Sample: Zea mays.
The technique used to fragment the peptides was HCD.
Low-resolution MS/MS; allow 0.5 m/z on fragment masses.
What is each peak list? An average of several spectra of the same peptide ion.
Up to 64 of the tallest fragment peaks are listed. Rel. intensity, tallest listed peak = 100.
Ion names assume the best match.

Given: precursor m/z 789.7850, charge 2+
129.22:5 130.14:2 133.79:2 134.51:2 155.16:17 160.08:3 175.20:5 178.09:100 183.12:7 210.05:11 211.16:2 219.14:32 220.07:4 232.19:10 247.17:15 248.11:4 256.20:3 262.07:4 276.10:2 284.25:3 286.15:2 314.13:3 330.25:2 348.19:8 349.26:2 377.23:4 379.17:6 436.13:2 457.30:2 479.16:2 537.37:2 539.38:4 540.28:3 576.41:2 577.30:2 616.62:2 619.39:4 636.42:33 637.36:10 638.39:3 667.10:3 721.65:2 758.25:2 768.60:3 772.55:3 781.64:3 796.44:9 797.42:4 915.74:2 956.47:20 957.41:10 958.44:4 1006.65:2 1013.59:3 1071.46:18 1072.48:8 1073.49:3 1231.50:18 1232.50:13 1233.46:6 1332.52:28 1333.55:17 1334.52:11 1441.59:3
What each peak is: 175.20 (y1 +R); 232.19 (y2 +G); 379.17 (y3 +F); 539.38 (y4 +C[Carbamidomethyl]); 636.42 (y5 +P); 796.44 (y6 +C[Carbamidomethyl]); 956.47 (y7 +C[Carbamidomethyl]); 1071.46 (y8 +D); 1231.50 (y9 +C[Carbamidomethyl]); 1332.52 (y10 +T); 247.17 (b2 +M[Oxidation]V); 348.19 (b3 +T); 619.39 (y5-NH3); 330.25 (b3-H2O); 219.14 (a2); 637.36 (y5 isotope); 797.42 (y6 isotope); 957.41 (y7 isotope); 1072.48 (y8 isotope); 1232.50 (y9 isotope); 1333.55 (y10 isotope)
Sequence: M[Oxidation]VTC[Carbamidomethyl]DC[Carbamidomethyl]C[Carbamidomethyl]PC[Carbamidomethyl]FGR (prob. 0.99)
Calculated monoisotopic mass: 1577.5553 Da
Share of listed intensity explained: 52%
Order taken from the database: M1-V2